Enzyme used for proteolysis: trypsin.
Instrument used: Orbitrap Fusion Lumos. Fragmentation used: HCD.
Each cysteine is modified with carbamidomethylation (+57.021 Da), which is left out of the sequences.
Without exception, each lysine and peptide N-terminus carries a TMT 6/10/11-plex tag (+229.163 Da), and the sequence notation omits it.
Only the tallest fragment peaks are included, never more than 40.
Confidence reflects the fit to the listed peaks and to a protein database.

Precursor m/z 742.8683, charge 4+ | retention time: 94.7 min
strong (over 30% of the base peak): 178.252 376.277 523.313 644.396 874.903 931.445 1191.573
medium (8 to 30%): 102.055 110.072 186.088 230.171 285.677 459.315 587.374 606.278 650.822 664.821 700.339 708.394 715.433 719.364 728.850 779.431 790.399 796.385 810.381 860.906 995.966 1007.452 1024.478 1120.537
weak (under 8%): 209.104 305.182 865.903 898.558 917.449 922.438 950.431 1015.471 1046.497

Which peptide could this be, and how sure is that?
SCELACGLAHAGYEIEGAAAGQM[Oxidation]K (very high, 99%)

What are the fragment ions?
b14^2	874.903
y1	376.277
b9	1191.573
y4-CH4SO	644.396
y2	523.313
b15^2	931.445
y2-CH4SO	459.315
b13^2	810.381
b12^2	728.850
b17^2	1024.478
b8	1120.537
b10^2	664.821
b11^2	700.339
immonium H	110.072
y5-CH4SO	715.433
whole tag	230.171
y4	708.394
b7	1007.452
b5	790.399
b4	719.364
b3	606.278
b16^2	995.966
y3-CH4SO	587.374
y5	779.431
internal GQ	186.088
immonium E	102.055
internal AH	209.104
b15-H2O^2	922.438
b17-H2O^2	1015.471
b6	950.431
b14-H2O^2	865.903

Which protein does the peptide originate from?
4Fe-4S ferredoxin iron-sulfur binding domain protein (Dhaf_3791, B8FRP7), residues 21 to 44.

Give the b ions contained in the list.
b3, b4, b5, b6, b7, b8, b9, b10, b11, b12, b13, b14, b15, b16 and b17.

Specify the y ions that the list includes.
y1, y2, y4 and y5.

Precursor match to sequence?
Compared with the calculated m/z (742.8646), the error amounts to +4.9 ppm.